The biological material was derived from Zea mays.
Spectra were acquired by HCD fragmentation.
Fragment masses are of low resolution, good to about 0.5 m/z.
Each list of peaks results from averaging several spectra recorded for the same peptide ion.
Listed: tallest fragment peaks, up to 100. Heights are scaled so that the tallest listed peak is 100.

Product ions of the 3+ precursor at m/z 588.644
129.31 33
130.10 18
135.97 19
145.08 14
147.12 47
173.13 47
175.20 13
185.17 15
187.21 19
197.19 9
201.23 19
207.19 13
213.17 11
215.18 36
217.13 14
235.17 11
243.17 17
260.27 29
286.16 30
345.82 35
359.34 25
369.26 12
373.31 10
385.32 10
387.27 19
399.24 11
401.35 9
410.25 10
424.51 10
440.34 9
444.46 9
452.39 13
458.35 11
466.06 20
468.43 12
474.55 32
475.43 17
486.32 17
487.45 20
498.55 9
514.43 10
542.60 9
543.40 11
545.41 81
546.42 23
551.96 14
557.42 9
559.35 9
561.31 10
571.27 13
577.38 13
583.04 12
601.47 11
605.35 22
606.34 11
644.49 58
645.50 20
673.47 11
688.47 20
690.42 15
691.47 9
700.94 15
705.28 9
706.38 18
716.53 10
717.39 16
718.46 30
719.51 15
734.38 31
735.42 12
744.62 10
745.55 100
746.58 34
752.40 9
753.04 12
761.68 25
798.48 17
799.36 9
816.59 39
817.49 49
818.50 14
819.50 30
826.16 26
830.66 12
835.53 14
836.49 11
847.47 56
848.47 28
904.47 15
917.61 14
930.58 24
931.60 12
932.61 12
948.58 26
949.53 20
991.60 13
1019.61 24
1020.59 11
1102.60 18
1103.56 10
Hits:
  LEDRGFETATVADVLK (confidence 99%)
Formula: C77H126N20O27 | Calculated monoisotopic mass: 1762.9101 Da | Bonds covered: 13 of 15 | Order not fixed by the main ion series: D3-R4, A12-D13
Annotated peaks:
y1	147.12
y2	260.27
y3	359.34
y5	545.41
y6	644.49
y7	745.55
y8	816.59
y9	917.61
y14^2	761.68
y15^2	826.16
b4	514.43
b5^2	286.16
b6	718.46
b7	847.47
b7^2	424.51
b8	948.58
b9	1019.61
b10-H2O	1102.60
a2	215.18
a5	543.40
a7	819.50
y4 or b8^2	474.55
y5 iso1	546.42
y6 iso1	645.50
b6 iso1	719.51
y7 iso1	746.58
b7 iso1	848.47
b8 iso1	949.53
b9 iso1	1020.59
b10-H2O iso1	1103.56